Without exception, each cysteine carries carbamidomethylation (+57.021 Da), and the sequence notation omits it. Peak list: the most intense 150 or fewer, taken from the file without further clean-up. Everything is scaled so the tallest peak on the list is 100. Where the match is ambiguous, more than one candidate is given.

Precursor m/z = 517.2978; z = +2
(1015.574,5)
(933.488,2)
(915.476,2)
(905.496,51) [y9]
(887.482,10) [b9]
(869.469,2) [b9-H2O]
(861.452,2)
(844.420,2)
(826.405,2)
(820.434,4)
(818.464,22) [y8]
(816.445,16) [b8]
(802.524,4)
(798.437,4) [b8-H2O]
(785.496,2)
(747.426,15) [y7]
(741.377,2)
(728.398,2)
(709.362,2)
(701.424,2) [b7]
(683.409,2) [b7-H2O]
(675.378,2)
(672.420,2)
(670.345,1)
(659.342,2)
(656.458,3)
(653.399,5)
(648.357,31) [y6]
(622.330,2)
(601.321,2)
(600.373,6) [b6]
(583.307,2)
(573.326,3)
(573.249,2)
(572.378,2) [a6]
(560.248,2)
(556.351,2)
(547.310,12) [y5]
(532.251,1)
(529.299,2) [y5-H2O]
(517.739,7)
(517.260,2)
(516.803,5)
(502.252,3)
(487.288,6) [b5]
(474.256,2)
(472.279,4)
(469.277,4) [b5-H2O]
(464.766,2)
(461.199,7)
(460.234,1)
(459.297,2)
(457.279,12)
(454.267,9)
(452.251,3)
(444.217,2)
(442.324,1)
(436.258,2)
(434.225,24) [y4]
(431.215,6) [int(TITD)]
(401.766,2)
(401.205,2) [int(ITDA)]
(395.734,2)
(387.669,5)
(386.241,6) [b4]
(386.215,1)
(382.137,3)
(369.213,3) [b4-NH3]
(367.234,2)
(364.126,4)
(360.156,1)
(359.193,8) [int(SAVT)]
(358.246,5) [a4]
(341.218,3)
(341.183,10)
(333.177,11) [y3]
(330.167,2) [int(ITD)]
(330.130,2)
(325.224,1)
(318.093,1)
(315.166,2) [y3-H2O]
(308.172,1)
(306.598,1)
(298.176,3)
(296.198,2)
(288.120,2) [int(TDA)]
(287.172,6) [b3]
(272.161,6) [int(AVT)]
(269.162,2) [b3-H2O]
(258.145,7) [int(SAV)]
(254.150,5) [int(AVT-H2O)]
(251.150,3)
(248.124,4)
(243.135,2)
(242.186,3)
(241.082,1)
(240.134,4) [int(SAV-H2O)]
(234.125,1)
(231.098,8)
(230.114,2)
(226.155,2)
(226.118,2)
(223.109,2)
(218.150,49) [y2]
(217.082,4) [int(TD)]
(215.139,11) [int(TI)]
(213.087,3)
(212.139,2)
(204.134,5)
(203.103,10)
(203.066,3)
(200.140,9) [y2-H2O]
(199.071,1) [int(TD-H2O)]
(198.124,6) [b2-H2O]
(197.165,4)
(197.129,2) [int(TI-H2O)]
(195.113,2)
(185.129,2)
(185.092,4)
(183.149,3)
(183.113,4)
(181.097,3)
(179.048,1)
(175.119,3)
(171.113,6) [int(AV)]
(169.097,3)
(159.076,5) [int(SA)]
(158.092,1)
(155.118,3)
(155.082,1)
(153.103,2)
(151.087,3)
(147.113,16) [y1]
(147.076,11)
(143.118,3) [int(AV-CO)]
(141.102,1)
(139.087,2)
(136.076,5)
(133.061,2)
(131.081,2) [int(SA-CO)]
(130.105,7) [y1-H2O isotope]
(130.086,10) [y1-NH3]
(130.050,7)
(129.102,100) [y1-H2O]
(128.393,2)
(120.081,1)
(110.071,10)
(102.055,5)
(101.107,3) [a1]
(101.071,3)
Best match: KSAVTITDAK
Assignment confidence: high
Modified residues: none | Elemental formula: C44H80N12O16 | Theoretical neutral mass: 1032.5815 Da | Mass error: -0.5 ppm | Cleavages seen: 9 of 9 | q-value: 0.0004 | Observed mass: 1032.581 Da

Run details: This sample is of Caenorhabditis elegans origin. Sample details: strain: syp-4::ha(ie29); gfp::cosa-1(meIs8); genotype: HA-tagged SYP-4, GFP-tagged COSA-1; material: meiotic nuclei from germline; time: young adult (48 hours after L1); medium: peptone-enriched nematode growth medium with E. coli OP50; treatment: bait: anti-HA antibody (SYP-4::HA); extract: anti-HA immunoprecipitation, in-gel digestion. The protease here was chymotrypsin.